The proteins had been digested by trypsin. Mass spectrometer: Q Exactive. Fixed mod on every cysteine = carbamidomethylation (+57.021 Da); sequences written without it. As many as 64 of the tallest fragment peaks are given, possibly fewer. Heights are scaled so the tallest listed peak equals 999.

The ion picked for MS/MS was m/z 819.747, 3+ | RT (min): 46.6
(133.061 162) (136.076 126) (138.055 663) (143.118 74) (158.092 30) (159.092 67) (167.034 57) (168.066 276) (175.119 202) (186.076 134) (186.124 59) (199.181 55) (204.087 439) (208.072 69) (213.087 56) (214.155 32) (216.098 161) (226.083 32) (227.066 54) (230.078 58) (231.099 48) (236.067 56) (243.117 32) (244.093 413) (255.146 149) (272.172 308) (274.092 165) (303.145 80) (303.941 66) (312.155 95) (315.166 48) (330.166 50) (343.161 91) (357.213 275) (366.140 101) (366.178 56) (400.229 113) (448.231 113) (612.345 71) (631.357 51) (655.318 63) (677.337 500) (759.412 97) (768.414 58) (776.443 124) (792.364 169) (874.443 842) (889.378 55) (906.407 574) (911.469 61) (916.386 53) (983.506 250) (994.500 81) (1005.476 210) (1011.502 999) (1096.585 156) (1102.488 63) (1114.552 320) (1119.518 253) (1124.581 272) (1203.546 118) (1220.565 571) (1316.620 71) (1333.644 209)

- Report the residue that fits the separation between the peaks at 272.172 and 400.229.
  With a residue mass of 128.059, glutamine (Q) matches the gap of 128.057.

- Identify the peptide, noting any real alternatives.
  #1 DQVIRFDHLITNVNDNYQPR - 0.99

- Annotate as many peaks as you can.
    1011.502 b8+
  874.443 b7+
  906.407 y7+
  1220.565 y10+
  677.337 y5+
  244.093 b2+
  272.172 y2+
  1124.581 b9+
  1119.518 y9+
  983.506 a8+
  1005.476 y8+
  1333.644 y11+
  175.119 y1+
  792.364 y6+
  216.098 a2+
  1096.585 a9+
  255.146 y2-NH3+
  136.076 Imm-Y
  1203.546 y10-NH3+
  400.229 y3+
  759.412 b6+
  343.161 b3+
  1316.620 y11-NH3+
  612.345 b5+
  1102.488 y9-NH3+
  230.078 int. ND
  366.178 int. DHL
  889.378 y7-NH3+
  227.066 b2-NH3+
  315.166 a3+
  226.083 b2-H2O+
  158.092 y1-NH3+

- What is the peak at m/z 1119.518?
  The ion y9+ gives the peak at m/z 1119.518; it corresponds to the last 9 residues (NVNDNYQPR), charge 1+.